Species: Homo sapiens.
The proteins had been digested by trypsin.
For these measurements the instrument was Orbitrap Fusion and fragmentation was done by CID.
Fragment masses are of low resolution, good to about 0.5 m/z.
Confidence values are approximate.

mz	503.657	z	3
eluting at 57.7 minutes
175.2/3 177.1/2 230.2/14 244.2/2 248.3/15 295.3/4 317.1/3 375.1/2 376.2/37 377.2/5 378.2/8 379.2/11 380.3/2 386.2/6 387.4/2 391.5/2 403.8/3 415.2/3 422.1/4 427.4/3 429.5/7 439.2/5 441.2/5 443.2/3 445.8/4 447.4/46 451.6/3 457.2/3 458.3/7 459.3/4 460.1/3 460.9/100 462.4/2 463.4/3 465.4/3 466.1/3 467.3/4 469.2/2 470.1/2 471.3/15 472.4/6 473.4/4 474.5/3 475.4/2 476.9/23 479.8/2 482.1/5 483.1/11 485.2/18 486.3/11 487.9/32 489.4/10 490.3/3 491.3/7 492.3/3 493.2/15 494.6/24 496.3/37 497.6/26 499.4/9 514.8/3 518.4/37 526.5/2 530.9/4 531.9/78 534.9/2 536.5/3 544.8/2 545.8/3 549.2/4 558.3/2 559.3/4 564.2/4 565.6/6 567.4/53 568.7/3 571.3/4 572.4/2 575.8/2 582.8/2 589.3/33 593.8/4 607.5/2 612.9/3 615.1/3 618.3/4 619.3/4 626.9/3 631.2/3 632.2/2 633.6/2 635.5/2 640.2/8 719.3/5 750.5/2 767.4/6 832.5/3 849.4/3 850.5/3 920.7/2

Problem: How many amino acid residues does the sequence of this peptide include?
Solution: Its length is 11 residues.

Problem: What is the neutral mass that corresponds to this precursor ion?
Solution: Computed: 1507.949 Da. Method: (m/z − 1.00728) × 3.

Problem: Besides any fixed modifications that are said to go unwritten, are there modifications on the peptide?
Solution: Yes. Present: a TMT 6/10/11-plex tag on the N-terminus, acetylation on K7 and a TMT 6/10/11-plex tag on K11.

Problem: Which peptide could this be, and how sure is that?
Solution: {"[TMT6plex]-VGLPPGK[Acetyl]AAAK[TMT6plex]": "secure, 99%"}

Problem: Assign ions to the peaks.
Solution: y(1) = 376.2 | y(1) isotope = 377.2 | b(2) = 386.2 | y(2) = 447.4 | b(7)^2+ = 460.9 | a(3) = 471.3 | b(8)^2+ = 496.3 | b(3) = 499.4 | y(3) = 518.4 | b(9)^2+ = 531.9 | b(10)^2+ = 567.4 | y(4) = 589.3 | b(6) = 750.5 | b(7) = 920.7

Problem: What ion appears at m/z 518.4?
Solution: At m/z 518.4: y(3), corresponding to the last 3 residues (AAK), charge 1+.

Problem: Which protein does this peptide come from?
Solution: Nucleolar and coiled-body phosphoprotein 1 (NOLC1, Q14978), residues 112 to 122.

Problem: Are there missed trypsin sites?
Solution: Count: 0.